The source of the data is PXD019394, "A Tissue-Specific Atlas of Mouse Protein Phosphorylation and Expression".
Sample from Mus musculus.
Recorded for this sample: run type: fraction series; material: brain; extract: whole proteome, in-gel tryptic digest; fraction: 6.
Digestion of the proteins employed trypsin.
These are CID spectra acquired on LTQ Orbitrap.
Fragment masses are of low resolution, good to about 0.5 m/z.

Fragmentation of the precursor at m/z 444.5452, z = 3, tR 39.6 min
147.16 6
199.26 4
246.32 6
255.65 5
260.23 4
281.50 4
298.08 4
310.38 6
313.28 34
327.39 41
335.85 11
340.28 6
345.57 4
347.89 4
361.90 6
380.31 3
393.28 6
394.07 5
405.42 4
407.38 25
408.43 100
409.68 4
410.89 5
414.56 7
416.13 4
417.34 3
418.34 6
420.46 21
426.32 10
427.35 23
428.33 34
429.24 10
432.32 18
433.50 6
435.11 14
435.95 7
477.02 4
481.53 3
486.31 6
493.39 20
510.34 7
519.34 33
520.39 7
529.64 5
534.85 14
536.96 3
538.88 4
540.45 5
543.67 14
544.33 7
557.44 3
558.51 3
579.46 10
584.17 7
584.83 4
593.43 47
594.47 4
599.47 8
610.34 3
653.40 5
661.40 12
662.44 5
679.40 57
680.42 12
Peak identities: {"y1 +K": 147.16, "y2 +V": 246.32, "y3 +W": 432.32, "y4 +S": 519.34, "y5 +C[Carbamidomethyl]": 679.40, "y6^2+ +C[Carbamidomethyl]": 420.46, "b3 +LHE": 380.31, "b4 +I": 493.39, "b5 +C[Carbamidomethyl]": 653.40, "b5^2+": 327.39, "b6^2+ +C[Carbamidomethyl]": 407.38, "b8^2+ +SW": 543.67, "b9^2+ +V": 593.43, "y5-H2O": 661.40, "b8-H2O^2+": 534.85, "y3 13C": 433.50, "y4 13C": 520.39, "y5-H2O 13C": 662.44, "y5 13C": 680.42}
Peptide: LHEIC[Carbamidomethyl]C[Carbamidomethyl]SWVK
Confidence in the match: confident, 99%
Mods: carbamidomethylation on C5 and carbamidomethylation on C6 | Chemical formula: C58H90N16O16S2 | Error: -1.8 ppm | Backbone bonds with an ion: 7 of 9 | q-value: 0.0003 | Protein's organism: Mus musculus | Measured neutral mass: 1330.614 Da | Order taken from the database: L1-E3